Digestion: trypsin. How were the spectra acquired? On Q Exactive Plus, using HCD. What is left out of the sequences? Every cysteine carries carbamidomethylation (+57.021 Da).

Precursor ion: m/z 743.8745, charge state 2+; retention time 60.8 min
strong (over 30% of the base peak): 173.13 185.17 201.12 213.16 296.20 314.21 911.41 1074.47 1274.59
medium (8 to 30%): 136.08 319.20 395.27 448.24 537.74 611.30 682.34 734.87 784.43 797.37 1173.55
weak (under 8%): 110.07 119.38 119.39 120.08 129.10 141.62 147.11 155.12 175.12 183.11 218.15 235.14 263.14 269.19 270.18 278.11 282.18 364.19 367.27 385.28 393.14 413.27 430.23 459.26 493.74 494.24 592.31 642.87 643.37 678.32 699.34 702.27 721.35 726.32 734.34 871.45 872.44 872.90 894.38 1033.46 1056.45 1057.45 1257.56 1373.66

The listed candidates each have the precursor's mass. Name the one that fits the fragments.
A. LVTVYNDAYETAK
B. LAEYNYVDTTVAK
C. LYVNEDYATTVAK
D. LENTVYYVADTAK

A fits best. The counts of b and y ions that match are 16 for A, 3 for B, 4 for C and 4 for D.

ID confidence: 99%
Peak identities: 1074.47 y_9 | 185.17 a_2 | 213.16 b_2 | 1274.59 y_11 | 314.21 b_3 | 201.12 y_2-NH3 | 296.20 b_3-H2O | 911.41 y_8 | 1173.55 y_10 | 395.27 b_4-H2O | 797.37 y_7 | 136.08 imm. Y | 682.34 y_6 | 319.20 y_3 | 734.87 parent-H2O(2+) | 537.74 y_9(2+) | 448.24 y_4 | 611.30 y_5 | 147.11 y_1 | 385.28 a_4 | 129.10 y_1-H2O | 413.27 b_4 | 1057.45 y_9-NH3 | 1257.56 y_11-NH3 | 218.15 y_2 | 678.32 y_12-H2O(2+) | 894.38 y_8-NH3 | 278.11 internal YN | 364.19 internal TVY | 393.14 internal YND | 263.14 internal VY | 235.14 internal VY-CO | 430.23 y_4-H2O | 1373.66 y_12